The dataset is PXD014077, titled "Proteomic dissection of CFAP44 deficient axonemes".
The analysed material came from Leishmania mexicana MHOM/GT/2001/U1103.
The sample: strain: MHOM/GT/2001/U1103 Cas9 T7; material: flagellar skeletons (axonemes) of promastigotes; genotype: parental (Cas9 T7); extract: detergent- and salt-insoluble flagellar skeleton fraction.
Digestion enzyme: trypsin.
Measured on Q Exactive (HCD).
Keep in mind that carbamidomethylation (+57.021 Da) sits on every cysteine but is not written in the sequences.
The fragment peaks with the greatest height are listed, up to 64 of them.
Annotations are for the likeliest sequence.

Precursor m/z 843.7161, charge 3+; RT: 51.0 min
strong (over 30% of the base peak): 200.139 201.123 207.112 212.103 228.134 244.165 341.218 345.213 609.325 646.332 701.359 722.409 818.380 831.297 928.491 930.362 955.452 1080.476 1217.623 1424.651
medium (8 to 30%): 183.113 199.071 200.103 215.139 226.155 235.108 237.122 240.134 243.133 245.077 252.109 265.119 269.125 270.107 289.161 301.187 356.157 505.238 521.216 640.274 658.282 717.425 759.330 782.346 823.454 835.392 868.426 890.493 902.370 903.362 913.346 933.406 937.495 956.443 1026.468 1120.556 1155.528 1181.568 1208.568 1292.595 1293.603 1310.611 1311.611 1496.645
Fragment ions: 646.332 is y5; 818.380 is y7; 933.406 is y8; 1080.476 is y9; 1208.568 is y10; 1424.651 is y12; 240.134 is b3-18
Best hit: GTVTYAGPDGSVSEKFDGDWVEGR
Probability: 0.90
Modified residues: none | Elemental formula: C110H161N29O40 | Calculated mass: 2528.1456 Da | Precursor mass error: -7.5 ppm | Explained intensity: 13% | Backbone bonds with an ion: 6 of 23 | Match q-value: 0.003 | Protein: MORN repeat-containing protein 1 (LMXM_29_3310, E9B1A6) | Taxon: Leishmania mexicana | Order taken from the database: G1-V12, S13-E14, G18-D19, W20-R24